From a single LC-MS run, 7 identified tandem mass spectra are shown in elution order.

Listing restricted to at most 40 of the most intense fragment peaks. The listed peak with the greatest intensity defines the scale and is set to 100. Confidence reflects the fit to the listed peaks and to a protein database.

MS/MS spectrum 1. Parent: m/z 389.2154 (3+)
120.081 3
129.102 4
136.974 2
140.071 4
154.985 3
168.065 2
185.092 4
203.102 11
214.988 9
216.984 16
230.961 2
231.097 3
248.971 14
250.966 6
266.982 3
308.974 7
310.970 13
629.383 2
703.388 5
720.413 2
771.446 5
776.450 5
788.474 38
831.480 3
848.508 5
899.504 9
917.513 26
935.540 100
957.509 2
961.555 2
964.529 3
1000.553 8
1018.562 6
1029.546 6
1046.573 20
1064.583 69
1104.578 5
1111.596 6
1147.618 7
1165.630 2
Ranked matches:
1. TESKLRREF, probability 99%
Intensity explained: 52%; Order not shown by the fragments: L5-E8
Labelled peaks:
120.081 3 imm F
129.102 4 n/a
136.974 2 n/a
140.071 4 n/a
154.985 3 n/a
168.065 2 n/a
185.092 4 n/a
203.102 11 a2
214.988 9 n/a
216.984 16 n/a
230.961 2 n/a
231.097 3 b2
248.971 14 n/a
250.966 6 n/a
266.982 3 n/a
308.974 7 n/a
310.970 13 n/a
629.383 2 n/a
703.388 5 y5-NH3
720.413 2 y5
771.446 5 n/a
776.450 5 n/a
788.474 38 n/a
831.480 3 y6-NH3
848.508 5 y6
899.504 9 n/a
917.513 26 n/a
935.540 100 y7
957.509 2 n/a
961.555 2 n/a
964.529 3 n/a
1000.553 8 b8
1018.562 6 n/a
1029.546 6 n/a
1046.573 20 y8-H2O
1064.583 69 y8
1104.578 5 n/a
1111.596 6 n/a
1147.618 7 n/a
1165.630 2 p

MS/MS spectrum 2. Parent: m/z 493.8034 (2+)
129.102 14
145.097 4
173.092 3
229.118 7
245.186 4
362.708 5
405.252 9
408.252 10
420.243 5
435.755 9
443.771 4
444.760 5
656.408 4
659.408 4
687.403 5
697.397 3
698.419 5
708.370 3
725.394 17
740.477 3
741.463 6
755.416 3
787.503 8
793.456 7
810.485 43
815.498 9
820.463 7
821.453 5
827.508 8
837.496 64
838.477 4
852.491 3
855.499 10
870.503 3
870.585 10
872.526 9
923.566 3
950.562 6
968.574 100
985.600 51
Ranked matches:
1. QAKSKQAIL, probability 98%
Intensity explained: 26%; Order not shown by the fragments: Q1-A2, S4-A7
Labelled peaks:
129.102 14 n/a
145.097 4 n/a
173.092 3 n/a
229.118 7 n/a
245.186 4 y2
362.708 5 b7-H2O++
405.252 9 n/a
408.252 10 n/a
420.243 5 n/a
435.755 9 n/a
443.771 4 n/a
444.760 5 n/a
656.408 4 n/a
659.408 4 y6
687.403 5 n/a
697.397 3 n/a
698.419 5 n/a
708.370 3 n/a
725.394 17 b7-NH3
740.477 3 n/a
741.463 6 n/a
755.416 3 n/a
787.503 8 y7
793.456 7 n/a
810.485 43 n/a
815.498 9 n/a
820.463 7 n/a
821.453 5 n/a
827.508 8 a8
837.496 64 b8-H2O
838.477 4 b8-NH3
852.491 3 n/a
855.499 10 b8
870.503 3 n/a
870.585 10 n/a
872.526 9 n/a
923.566 3 n/a
950.562 6 n/a
968.574 100 n/a
985.600 51 n/a
Further peaks fit a co-eluting peptide: TAKQKALEV, charge 2, m/z 494.30; its peaks: b2 173.092 | y6 687.403 | b7 741.463 | y7 815.498 | b8 870.503

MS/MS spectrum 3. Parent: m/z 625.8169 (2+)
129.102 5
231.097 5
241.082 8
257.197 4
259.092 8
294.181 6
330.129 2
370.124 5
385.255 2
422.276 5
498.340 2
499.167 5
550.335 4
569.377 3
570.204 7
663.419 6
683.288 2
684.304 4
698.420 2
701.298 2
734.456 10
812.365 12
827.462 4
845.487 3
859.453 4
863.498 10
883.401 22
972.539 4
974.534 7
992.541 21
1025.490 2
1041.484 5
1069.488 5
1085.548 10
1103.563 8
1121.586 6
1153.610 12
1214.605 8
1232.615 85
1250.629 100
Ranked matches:
1. EEEEALQKKF, probability 99%
Intensity explained: 57%; Order not shown by the fragments: none
Labelled peaks:
129.102 5 n/a
231.097 5 a2
241.082 8 b2-H2O
257.197 4 n/a
259.092 8 b2
294.181 6 y2
330.129 2 int(EEA)
370.124 5 b3-H2O
385.255 2 int(QKK)
422.276 5 y3
498.340 2 int(LQKK)
499.167 5 b4-H2O
550.335 4 y4
569.377 3 n/a
570.204 7 b5-H2O
663.419 6 y5
683.288 2 b6-H2O
684.304 4 n/a
698.420 2 n/a
701.298 2 b6
734.456 10 y6
812.365 12 n/a
827.462 4 n/a
845.487 3 y7-H2O
859.453 4 n/a
863.498 10 y7
883.401 22 n/a
972.539 4 n/a
974.534 7 y8-H2O
992.541 21 y8
1025.490 2 n/a
1041.484 5 n/a
1069.488 5 n/a
1085.548 10 b9
1103.563 8 y9-H2O
1121.586 6 y9
1153.610 12 n/a
1214.605 8 n/a
1232.615 85 n/a
1250.629 100 p

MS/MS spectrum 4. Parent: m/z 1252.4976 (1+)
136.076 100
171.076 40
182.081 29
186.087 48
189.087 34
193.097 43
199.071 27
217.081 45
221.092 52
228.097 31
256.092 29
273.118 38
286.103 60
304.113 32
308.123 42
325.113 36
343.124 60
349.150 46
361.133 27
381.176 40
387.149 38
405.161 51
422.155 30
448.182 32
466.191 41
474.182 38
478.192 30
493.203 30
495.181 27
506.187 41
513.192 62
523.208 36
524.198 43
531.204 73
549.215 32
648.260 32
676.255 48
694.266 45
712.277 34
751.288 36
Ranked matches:
1. STDTSGYGQSSY, probability 99%
Intensity explained: 40%; Order not shown by the fragments: S1-T2, S5-G6, G8-S11
Labelled peaks:
136.076 100 imm Y
171.076 40 n/a
182.081 29 y1
186.087 48 n/a
189.087 34 b2
193.097 43 n/a
199.071 27 n/a
217.081 45 n/a
221.092 52 n/a
228.097 31 n/a
256.092 29 n/a
273.118 38 int(GQS)
286.103 60 n/a
304.113 32 b3
308.123 42 int(SGY)
325.113 36 n/a
343.124 60 n/a
349.150 46 int(YGQ)
361.133 27 int(DTSG)
381.176 40 n/a
387.149 38 n/a
405.161 51 b4
422.155 30 n/a
448.182 32 n/a
466.191 41 y4-H2O
474.182 38 n/a
478.192 30 n/a
493.203 30 n/a
495.181 27 n/a
506.187 41 n/a
513.192 62 n/a
523.208 36 n/a
524.198 43 n/a
531.204 73 b6-H2O
549.215 32 b6
648.260 32 n/a
676.255 48 n/a
694.266 45 b7-H2O
712.277 34 b7
751.288 36 b8-H2O

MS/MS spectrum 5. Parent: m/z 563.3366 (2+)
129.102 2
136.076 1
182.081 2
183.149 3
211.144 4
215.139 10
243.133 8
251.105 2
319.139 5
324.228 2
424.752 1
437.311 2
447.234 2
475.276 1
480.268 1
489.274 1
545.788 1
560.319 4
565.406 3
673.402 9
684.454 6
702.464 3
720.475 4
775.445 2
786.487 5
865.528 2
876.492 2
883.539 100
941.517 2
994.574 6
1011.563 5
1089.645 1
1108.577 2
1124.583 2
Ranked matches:
1. LEPLILKHY, probability 99%
Intensity explained: 81%; Order not shown by the fragments: L1-E2
Labelled peaks:
129.102 2 n/a
136.076 1 imm Y
182.081 2 y1
183.149 3 int(PL-CO)
211.144 4 int(PL)
215.139 10 a2
243.133 8 b2
251.105 2 n/a
319.139 5 y2
324.228 2 int(PLI)
424.752 1 n/a
437.311 2 int(PLIL)
447.234 2 y3
475.276 1 n/a
480.268 1 n/a
489.274 1 n/a
545.788 1 n/a
560.319 4 y4
565.406 3 int(PLILK)
673.402 9 y5
684.454 6 n/a
702.464 3 int(PLILKH)
720.475 4 n/a
775.445 2 n/a
786.487 5 y6
865.528 2 n/a
876.492 2 n/a
883.539 100 y7
941.517 2 n/a
994.574 6 y8-H2O
1011.563 5 n/a
1089.645 1 n/a
1108.577 2 n/a
1124.583 2 n/a

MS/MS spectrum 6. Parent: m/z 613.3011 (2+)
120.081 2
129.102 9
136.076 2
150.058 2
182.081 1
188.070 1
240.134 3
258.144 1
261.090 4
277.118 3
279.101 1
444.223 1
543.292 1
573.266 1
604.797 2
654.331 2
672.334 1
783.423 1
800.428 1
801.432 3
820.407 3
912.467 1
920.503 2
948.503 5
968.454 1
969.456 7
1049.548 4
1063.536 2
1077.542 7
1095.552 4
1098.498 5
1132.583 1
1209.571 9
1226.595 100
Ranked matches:
1. KEWEKVFEM, probability 90%
Intensity explained: 10%; Order not shown by the fragments: K1-E2, K5-V6
Labelled peaks:
120.081 2 imm F
129.102 9 n/a
136.076 2 n/a
150.058 2 y1
182.081 1 n/a
188.070 1 n/a
240.134 3 b2-H2O
258.144 1 b2
261.090 4 y2-H2O
277.118 3 n/a
279.101 1 y2
444.223 1 b3
543.292 1 n/a
573.266 1 b4
604.797 2 n/a
654.331 2 n/a
672.334 1 n/a
783.423 1 n/a
800.428 1 b6
801.432 3 n/a
820.407 3 n/a
912.467 1 n/a
920.503 2 n/a
948.503 5 n/a
968.454 1 y7
969.456 7 n/a
1049.548 4 n/a
1063.536 2 n/a
1077.542 7 n/a
1095.552 4 n/a
1098.498 5 n/a
1132.583 1 n/a
1209.571 9 n/a
1226.595 100 n/a

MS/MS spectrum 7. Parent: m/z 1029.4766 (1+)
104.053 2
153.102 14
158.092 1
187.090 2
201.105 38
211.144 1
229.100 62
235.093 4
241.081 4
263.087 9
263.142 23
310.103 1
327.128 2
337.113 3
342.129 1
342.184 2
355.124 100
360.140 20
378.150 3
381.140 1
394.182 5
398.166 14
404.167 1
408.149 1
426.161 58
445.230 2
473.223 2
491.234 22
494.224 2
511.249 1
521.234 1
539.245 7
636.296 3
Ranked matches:
1. [Gln->pyro-Glu]-QENALPMML, probability 99%
Intensity explained: 92%; Order not shown by the fragments: Q1-E2, M8-L9
Labelled peaks:
104.053 2 imm M
153.102 14 n/a
158.092 1 n/a
187.090 2 n/a
201.105 38 int(PM-CO)
211.144 1 int(LP)
229.100 62 int(PM)
235.093 4 int(MM-CO)
241.081 4 b2
263.087 9 int(MM)
263.142 23 y2
310.103 1 n/a
327.128 2 a3
337.113 3 n/a
342.129 1 n/a
342.184 2 int(LPM)
355.124 100 b3
360.140 20 int(PMM)
378.150 3 n/a
381.140 1 n/a
394.182 5 y3
398.166 14 a4
404.167 1 n/a
408.149 1 b4-H2O
426.161 58 b4
445.230 2 n/a
473.223 2 y4-H2O
491.234 22 y4
494.224 2 n/a
511.249 1 a5
521.234 1 b5-H2O
539.245 7 b5
636.296 3 b6

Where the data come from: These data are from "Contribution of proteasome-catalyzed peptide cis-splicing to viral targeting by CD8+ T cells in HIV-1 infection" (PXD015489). The biological source of the sample is Homo sapiens. Conditions of this sample: strain: C8166; material: T cell line cells; treatment: uninfected; extract: HLA class I-bound peptides (W6/32 immunoprecipitation). The peptides were analyzed without enzymatic digestion. What were the spectra measured on? Orbitrap Fusion Lumos.